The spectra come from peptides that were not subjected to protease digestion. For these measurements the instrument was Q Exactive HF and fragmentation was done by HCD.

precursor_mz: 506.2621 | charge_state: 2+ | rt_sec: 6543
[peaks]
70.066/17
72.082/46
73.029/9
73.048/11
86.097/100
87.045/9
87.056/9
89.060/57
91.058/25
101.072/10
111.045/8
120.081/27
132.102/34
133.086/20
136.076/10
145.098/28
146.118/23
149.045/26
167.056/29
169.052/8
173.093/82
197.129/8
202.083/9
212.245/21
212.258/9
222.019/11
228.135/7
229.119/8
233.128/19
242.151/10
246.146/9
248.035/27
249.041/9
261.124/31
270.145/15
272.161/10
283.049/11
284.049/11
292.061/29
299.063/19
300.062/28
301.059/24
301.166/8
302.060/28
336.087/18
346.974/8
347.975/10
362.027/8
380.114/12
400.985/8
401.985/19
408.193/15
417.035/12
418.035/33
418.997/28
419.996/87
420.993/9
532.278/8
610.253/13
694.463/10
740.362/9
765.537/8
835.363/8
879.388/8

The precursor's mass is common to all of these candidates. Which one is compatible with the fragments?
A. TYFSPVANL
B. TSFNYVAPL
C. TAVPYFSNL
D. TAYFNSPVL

C fits best.

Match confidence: high
Fragment ions: y1 = 132.102 | y2 = 246.146 | y6 = 740.362 | b2 = 173.093 | b3 = 272.161 | b5 = 532.278 | y2-H2O = 228.135 | y2-NH3 = 229.119 | a2 = 145.098 | internal-PYF = 408.193 | P immonium = 70.066 | V immonium = 72.082 | L/I immonium = 86.097 | N immonium = 87.056 | F immonium = 120.081 | Y immonium = 136.076